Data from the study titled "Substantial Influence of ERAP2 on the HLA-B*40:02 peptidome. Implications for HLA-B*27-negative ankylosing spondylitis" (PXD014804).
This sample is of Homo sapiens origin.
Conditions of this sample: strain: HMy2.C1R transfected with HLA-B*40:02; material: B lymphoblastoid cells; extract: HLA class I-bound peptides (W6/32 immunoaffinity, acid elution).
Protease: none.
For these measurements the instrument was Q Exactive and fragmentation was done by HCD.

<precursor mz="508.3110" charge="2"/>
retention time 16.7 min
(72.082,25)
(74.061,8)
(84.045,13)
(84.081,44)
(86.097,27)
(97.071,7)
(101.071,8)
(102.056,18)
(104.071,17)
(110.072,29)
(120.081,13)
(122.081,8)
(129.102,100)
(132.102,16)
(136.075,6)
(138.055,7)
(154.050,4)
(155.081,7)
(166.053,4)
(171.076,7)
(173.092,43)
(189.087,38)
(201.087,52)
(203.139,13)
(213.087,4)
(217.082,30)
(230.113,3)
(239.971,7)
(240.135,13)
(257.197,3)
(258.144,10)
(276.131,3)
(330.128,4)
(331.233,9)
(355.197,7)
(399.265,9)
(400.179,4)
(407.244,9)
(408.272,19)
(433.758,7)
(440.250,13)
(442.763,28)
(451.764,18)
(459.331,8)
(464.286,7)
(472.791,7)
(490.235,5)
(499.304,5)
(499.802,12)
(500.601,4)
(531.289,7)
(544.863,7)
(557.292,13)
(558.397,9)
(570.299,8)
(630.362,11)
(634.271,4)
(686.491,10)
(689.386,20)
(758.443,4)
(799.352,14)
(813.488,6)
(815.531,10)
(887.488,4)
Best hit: AEEKVKKAL, probability 0.99
Mods: none
Calculated mass: 1014.6073 Da
Precursor error: +0.1 ppm
Backbone bonds with an ion: 8 of 8
From protein: Sec1 family domain-containing protein 2 (SCFD2, Q8WU76)
Protein positions: 494-502
Protein's organism: Homo sapiens
Observed mass: 1014.607 Da
Residues the ladder does not order: none
Ion assignments: 201.087 (b2), 84.081 (imm K-NH3), 173.092 (a2), 442.763 (b8++), 86.097 (imm L/I), 72.082 (imm V), 408.272 (y7++), 102.056 (imm E), 132.102 (y1), 557.292 (b5), 84.045 (imm E-H2O), 203.139 (y2), 499.802 (p-NH3++), 815.531 (y7), 686.491 (y6), 331.233 (y3), 558.397 (y5), 407.244 (b7++), 399.265 (y7-H2O++), 459.331 (y4), 472.791 (y8++), 433.758 (b8-H2O++), 813.488 (b7), 499.304 (p-H2O++), 330.128 (b3)